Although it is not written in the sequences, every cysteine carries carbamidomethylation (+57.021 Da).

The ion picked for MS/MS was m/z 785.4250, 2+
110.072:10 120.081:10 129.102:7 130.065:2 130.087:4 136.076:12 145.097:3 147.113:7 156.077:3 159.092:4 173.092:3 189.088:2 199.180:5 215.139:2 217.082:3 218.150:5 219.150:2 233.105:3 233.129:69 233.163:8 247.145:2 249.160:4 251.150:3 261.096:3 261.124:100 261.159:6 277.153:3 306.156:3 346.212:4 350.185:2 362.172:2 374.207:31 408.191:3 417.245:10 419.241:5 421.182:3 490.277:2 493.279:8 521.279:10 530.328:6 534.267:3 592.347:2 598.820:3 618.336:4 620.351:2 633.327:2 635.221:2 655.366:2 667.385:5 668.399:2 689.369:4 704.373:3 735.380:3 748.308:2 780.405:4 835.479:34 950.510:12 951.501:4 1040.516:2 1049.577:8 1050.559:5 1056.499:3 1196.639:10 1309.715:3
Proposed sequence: PYIFVDPAHIAQAK (very high)
Mods: none
Monoisotopic mass: 1568.8351 Da
Precursor mass error: +0.2 ppm
Share of listed intensity explained: 86%
Cleavages seen: 11 of 13
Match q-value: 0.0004
Measured neutral mass: 1568.835 Da
Ions assigned: 110.072 imm(H) | 120.081 imm(F) | 129.102 y1-H2O | 130.087 y1-NH3 | 136.076 imm(Y) | 147.113 y1 | 218.150 y2 | 219.150 internal-FV-CO | 233.129 a2 | 233.163 internal-IF-CO | 247.145 internal-FV | 249.160 internal-YI-CO | 251.150 internal-HI | 261.124 b2 | 261.159 internal-IF | 277.153 internal-YI | 306.156 internal-PAH | 346.212 y3 | 362.172 internal-FVD | 374.207 b3 | 417.245 y4 | 419.241 internal-PAHI | 421.182 internal-DPAH | 490.277 internal-PAHIA | 493.279 a4 | 521.279 b4 | 530.328 y5 | 592.347 a5 | 598.820 y11^2+ | 618.336 internal-PAHIAQ | 620.351 b5 | 655.366 y12^2+ | 667.385 y6 | 735.380 b6 | 835.479 y8 | 950.510 y9 | 1040.516 b9 | 1049.577 y10 | 1196.639 y11 | 1309.715 y12

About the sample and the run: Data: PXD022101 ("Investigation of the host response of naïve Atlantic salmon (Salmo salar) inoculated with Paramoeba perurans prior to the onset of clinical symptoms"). Sampled organism(s): Salmo salar. Sample details: material: blood serum. Proteins were digested with trypsin. Which instrument and fragmentation? Q Exactive and HCD.